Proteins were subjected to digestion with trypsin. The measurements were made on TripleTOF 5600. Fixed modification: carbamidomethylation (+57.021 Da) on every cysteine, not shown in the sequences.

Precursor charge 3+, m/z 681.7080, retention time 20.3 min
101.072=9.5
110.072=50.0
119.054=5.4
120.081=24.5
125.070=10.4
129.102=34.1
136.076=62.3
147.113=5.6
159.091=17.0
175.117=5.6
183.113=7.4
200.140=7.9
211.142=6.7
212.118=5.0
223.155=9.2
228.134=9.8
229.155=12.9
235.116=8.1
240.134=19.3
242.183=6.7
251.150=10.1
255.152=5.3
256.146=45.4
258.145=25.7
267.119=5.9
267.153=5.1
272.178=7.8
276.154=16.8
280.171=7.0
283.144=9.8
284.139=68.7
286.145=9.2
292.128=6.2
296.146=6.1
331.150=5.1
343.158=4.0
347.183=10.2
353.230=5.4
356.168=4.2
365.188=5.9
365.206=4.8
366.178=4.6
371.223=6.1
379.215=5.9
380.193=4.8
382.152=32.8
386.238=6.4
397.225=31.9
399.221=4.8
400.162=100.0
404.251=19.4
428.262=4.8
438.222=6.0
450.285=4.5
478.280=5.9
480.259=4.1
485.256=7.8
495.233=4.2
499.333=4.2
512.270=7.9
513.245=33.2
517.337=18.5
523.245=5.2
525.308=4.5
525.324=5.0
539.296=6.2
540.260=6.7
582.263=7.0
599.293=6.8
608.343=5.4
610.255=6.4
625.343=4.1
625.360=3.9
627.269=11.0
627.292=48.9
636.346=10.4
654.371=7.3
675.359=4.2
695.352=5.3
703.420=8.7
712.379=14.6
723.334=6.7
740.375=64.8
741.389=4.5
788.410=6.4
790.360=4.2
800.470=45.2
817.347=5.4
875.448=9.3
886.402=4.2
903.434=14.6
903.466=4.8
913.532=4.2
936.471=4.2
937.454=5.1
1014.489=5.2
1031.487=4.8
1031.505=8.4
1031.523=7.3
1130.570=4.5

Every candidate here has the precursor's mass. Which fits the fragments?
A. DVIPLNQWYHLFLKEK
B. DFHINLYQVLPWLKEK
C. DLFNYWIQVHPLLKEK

Choice B (DFHINLYQVLPWLKEK). In terms of matched b and y ions, the counts are 4 for A, 13 for B and 4 for C.

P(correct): 99%
Fragment annotation:
mz,ion
400.162,b(3)+
284.139,internal PW
740.375,b(6)+
136.076,imm(Y)
110.072,imm(H)
627.292,b(5)+
256.146,internal PW-CO
800.470,y(6)+
129.102,y(1)-H2O+
513.245,b(4)+
382.152,b(3)-H2O+
397.225,internal LPW
258.145,y(2)-H2O+
120.081,imm(F)
404.251,y(3)+
517.337,y(4)+
159.091,imm(W)
276.154,y(2)+
712.379,a(6)+
903.434,b(7)+
251.150,internal HI
228.134,internal IN
101.072,imm(Q)
875.448,a(7)+
223.155,internal HI-CO
703.420,y(5)+
200.140,internal IN-CO
485.256,a(4)+
599.293,a(5)+
386.238,y(3)-H2O+
610.255,b(5)-NH3+
292.128,internal YQ
478.280,internal HINL
147.113,y(1)+
525.324,internal PWLK
1031.487,b(8)+
1130.570,b(9)+
495.233,b(4)-H2O+
886.402,b(7)-NH3+
499.333,y(4)-H2O+